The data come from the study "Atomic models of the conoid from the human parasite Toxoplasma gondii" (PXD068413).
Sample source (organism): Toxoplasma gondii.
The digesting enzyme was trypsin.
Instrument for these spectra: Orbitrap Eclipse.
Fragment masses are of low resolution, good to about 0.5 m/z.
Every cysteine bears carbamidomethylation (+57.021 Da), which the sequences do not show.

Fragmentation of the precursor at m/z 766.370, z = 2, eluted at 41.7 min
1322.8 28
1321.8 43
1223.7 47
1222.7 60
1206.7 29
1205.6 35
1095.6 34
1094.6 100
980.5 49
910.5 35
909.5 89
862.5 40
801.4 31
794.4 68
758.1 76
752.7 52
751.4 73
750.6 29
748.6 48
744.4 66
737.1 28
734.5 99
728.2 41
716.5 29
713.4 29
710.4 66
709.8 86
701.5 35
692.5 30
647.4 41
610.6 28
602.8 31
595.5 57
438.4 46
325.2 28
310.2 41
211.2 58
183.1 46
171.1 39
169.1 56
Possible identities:
1. LPVQNADFCSPQR [almost certain, 99%]
Molecular formula: C65H102N20O21S | Backbone bonds with an ion: 7 of 12 | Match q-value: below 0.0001 | Species: Toxoplasma gondii | Precursor neutral mass: 1530.725 Da
Fragment ions: 183.1 = a2, 211.2 = b2, 310.2 = b3, 438.4 = b4, 647.4 = y5, 794.4 = y6, 909.5 = y7, 910.5 = y7 M+1, 980.5 = y8, 1094.6 = y9, 1095.6 = y9 M+1, 1222.7 = y10, 1223.7 = y10 M+1, 1321.8 = y11, 1322.8 = y11 M+1